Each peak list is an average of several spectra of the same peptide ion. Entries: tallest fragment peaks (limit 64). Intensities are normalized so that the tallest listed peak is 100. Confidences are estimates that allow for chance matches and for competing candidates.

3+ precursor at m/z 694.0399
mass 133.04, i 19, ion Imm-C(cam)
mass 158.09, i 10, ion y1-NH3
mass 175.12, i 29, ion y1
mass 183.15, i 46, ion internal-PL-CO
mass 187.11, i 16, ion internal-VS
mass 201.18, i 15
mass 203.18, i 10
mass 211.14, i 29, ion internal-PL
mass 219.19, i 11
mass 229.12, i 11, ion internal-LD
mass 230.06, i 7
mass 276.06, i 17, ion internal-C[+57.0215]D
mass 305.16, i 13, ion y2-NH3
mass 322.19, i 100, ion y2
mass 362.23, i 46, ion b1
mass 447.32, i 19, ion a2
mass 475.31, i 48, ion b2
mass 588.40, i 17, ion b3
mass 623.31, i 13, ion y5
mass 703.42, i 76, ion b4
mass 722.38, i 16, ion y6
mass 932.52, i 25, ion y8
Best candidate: [+304.2054]-GILDVC[+57.0215]DAPLVSVDFR
Confidence: 99%
Chemical formula: C85[13C]7H150N23[15N]O28S; Theoretical neutral mass: 2079.0977 Da; Bond coverage: 9 of 15

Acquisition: The origin of the sample is Arabidopsis thaliana. Precursor fragmentation: HCD.